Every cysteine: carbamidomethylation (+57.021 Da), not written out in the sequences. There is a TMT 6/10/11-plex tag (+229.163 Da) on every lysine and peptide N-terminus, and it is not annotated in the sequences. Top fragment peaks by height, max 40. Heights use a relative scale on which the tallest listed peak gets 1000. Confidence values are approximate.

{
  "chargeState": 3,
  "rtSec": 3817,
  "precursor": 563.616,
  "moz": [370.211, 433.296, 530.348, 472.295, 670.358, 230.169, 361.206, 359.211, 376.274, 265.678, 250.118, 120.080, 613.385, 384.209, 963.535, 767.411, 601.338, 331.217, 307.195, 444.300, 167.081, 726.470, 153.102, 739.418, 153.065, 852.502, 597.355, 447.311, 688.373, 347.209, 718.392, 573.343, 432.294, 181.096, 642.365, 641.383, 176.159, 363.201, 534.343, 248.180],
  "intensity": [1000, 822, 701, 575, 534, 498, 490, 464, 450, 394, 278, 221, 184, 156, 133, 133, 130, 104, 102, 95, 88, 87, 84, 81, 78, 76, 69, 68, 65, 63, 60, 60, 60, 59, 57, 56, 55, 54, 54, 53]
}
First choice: ELES(+79.97)PLT(+79.97)PGK [high, 99%]
PTMs: phosphorylation on S4 and phosphorylation on T7
Chemical formula: C63[13C]8H121N13[15N]2O27P2
Cleavages seen: 6 of 9
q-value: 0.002
Taxon: Homo sapiens
Neutral mass: 1687.826 Da
Residues the ladder does not order: S4-T7
Fragment ions: cleaved tag 230.169 | y3^2+ 265.678 | y4-98^2+ 307.195 | a1 331.217 | b1 359.211 | y1 376.274 | y2 433.296 | a2 444.300 | b2 472.295 | y3 530.348 | a3 573.343 | b3 601.338 | y4-98 613.385 | b4-98 670.358 | y5-98 726.470 | b5-98 767.411

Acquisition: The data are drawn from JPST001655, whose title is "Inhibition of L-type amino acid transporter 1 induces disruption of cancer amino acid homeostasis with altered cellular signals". Sample: Homo sapiens. Sample conditions: material: biliary tract cancer cells; strain: KKU-055; time: 30 min; extract: Fe(III)-IMAC phosphopeptide enrichment. The proteins underwent trypsin digestion. MS used: Q Exactive.